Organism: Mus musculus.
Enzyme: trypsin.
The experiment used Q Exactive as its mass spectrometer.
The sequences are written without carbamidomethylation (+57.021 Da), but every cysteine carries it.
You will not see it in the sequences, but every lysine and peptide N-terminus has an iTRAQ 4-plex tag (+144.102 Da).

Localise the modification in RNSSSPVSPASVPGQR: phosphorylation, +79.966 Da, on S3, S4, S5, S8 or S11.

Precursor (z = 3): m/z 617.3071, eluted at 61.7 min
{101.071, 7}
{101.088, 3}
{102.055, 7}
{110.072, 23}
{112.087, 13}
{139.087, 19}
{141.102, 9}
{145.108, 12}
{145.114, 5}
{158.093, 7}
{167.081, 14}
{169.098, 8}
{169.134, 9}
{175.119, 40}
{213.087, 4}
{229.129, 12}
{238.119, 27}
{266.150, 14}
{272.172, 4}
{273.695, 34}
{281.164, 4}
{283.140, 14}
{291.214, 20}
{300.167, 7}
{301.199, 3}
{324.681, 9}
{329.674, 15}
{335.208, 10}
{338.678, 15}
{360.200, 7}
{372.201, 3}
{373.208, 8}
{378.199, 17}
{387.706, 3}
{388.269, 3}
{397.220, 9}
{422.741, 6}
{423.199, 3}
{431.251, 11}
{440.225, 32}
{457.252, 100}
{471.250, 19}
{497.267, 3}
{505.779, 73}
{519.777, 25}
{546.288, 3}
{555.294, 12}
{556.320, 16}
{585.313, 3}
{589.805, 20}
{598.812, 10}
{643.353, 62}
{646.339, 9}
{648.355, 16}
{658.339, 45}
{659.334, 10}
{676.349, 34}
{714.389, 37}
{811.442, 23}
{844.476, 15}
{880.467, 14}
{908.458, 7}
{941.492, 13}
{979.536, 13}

b5^2 at 338.678 and b5 at 676.349 can be explained by S8 but not by S5. S8, not S11, is consistent with y6 at 643.353, y7 at 714.389 and y8 at 811.442. Compatible with b5^2 at 338.678 and b5 at 676.349: S8. Not compatible: S4. The answer is S8, corresponding to RNSSSPVS(+79.97)PASVPGQR.

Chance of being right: 0.99
Fragment ions:
  175.12 y1 +R
  360.20 y3 +GQ
  457.25 y4 +P
  229.13 y4^2
  556.32 y5 +V
  643.35 y6 +S
  714.39 y7 +A
  811.44 y8 +P
  676.35 b5
  338.68 b5^2
  158.09 y1-NH3
  440.23 y4-NH3
  397.22 y8-H2O^2
  880.47 y9-H3PO4
  979.54 y10-H3PO4
  658.34 b5-H2O
  329.67 b5-H2O^2
  378.20 b6-H2O^2
  941.49 b8-H3PO4
  471.25 b8-H3PO4^2
  519.78 b9-H3PO4^2
  555.29 b10-H3PO4^2
  598.81 b11-H3PO4^2
  648.36 a5
  141.10 internal PA-CO
  169.10 internal PA
  283.14 internal PGQ
  101.07 immonium Q
  112.09 immonium R-NH3
  145.11 intact tag